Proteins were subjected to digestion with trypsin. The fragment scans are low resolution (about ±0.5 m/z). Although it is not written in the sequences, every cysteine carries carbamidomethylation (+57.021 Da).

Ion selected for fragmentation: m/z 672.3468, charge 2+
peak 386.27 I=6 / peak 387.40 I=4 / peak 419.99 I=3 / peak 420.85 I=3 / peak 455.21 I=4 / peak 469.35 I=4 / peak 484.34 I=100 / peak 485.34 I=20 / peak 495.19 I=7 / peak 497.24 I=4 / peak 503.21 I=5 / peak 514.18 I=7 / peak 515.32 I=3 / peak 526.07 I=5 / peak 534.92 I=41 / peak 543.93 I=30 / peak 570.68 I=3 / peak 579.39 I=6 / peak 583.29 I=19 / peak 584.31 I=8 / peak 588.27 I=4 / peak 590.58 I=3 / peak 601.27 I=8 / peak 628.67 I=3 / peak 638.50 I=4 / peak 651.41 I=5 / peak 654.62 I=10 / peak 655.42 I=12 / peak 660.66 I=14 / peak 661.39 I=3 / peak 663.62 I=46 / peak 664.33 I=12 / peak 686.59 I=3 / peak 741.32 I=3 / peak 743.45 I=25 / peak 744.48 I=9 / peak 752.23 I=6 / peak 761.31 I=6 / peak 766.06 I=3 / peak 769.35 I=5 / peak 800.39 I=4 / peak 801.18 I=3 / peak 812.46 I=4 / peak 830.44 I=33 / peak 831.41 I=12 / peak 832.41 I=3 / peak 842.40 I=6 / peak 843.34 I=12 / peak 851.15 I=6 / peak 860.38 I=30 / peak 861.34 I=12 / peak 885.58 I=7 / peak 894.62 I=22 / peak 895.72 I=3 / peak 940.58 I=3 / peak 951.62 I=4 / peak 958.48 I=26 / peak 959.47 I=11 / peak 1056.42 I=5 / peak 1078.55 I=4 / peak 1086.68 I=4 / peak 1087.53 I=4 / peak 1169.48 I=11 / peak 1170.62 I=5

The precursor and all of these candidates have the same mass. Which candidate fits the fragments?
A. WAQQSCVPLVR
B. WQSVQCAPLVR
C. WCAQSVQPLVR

Best fit: A

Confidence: 99%
Fragment matches: y4 (484.34); parent-H2O++ (663.62); y9-H2O++ (534.92); y7 (830.44); b7 (860.38); y9++ (543.93); y8 (958.48); y6 (743.45); y4 iso1 (485.34); y5 or b5-H2O (583.29); parent-NH3++ (664.33); y7 iso1 (831.41); b7 iso1 (861.34); b7-NH3 (843.34); b10 (1169.48); y8 iso1 (959.47); y6 iso1 (744.48); b5 (601.27); b4 (514.18); b3 (386.27); y10++ (579.39); b7-H2O (842.40); b6 (761.31); b10 iso1 (1170.62); b4-NH3 (497.24); y7-H2O (812.46); y9 (1086.68); b4 iso1 (515.32)